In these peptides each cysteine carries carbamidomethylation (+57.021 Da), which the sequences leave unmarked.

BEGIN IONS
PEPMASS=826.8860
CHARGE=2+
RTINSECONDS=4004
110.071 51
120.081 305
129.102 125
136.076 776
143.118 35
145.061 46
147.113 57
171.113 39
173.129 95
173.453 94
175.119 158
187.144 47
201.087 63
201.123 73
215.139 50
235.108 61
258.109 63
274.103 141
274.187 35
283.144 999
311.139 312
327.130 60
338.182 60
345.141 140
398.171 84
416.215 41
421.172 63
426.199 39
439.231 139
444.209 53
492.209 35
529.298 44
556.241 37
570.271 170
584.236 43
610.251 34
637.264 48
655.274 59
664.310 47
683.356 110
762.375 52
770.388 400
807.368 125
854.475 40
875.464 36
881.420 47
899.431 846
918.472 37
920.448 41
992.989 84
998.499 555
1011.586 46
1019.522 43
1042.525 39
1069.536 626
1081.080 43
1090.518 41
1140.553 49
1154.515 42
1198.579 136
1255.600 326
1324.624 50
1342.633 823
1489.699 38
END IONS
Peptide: YFSGEAVESLMTYR [99%]
Modified residues: none | Calculated monoisotopic mass: 1651.7552 Da | Precursor mass error: +1.4 ppm | Bonds covered: 13 of 13 | Protein match: Signal-transduction regulatory protein (SMUL_0400, A0AA86E1F3) | Residues: 335-348 | Protein's organism: Sulfurospirillum multivorans | Measured neutral mass: 1651.757 Da
Explained peaks:
120.08	F immonium
136.08	Y immonium
143.12	AV-CO internal
145.06	SG internal
171.11	AV internal
173.13	SL-CO internal
175.12	y1
201.09	EA internal
201.12	SL internal
235.11	FS internal
258.11	GEA internal
274.10	SGE internal
283.14	a2
311.14	b2
338.18	y2
345.14	SGEA internal
398.17	b3
421.17	FSGE internal
439.23	y3
556.24	a5
570.27	y4
584.24	b5
637.26	b6-H2O
655.27	b6
683.36	y5
770.39	y6
881.42	y7-H2O
899.43	y7
998.50	y8
1069.54	y9
1198.58	y10
1255.60	y11
1324.62	y12-H2O
1342.63	y12
1489.70	y13

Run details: Species in the dataset: Sulfurospirillum multivorans and Sulfurospirillum cavolei NBRC 109482. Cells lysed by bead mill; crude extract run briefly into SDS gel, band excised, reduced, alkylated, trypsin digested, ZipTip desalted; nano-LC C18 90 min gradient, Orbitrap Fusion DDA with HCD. Cleaved with trypsin. Run on Orbitrap Fusion, fragmented with HCD.